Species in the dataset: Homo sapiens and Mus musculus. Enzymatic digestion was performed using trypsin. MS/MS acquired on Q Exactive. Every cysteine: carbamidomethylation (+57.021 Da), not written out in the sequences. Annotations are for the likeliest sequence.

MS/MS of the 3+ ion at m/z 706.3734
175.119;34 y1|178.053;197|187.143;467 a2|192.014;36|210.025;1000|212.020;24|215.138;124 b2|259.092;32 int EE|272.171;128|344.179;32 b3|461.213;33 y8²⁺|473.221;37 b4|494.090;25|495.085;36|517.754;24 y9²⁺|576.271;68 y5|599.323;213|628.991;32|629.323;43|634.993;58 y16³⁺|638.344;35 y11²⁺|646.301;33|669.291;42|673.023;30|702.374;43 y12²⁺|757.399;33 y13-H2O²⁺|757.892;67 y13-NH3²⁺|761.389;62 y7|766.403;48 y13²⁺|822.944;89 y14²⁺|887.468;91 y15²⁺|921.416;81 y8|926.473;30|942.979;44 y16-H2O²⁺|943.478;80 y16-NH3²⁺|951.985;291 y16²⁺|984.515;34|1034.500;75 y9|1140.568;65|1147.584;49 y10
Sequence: TIEELQQKILCGKSENAR
Certainty: secure, 99%
Matched intensity: 50%
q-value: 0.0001
Protein: Keratin, type I cuticular Ha3-I (Krt33a, Q8K0Y2)
Position in protein: 109-126
Protein's organism: Mus musculus
Measured neutral mass: 2116.098 Da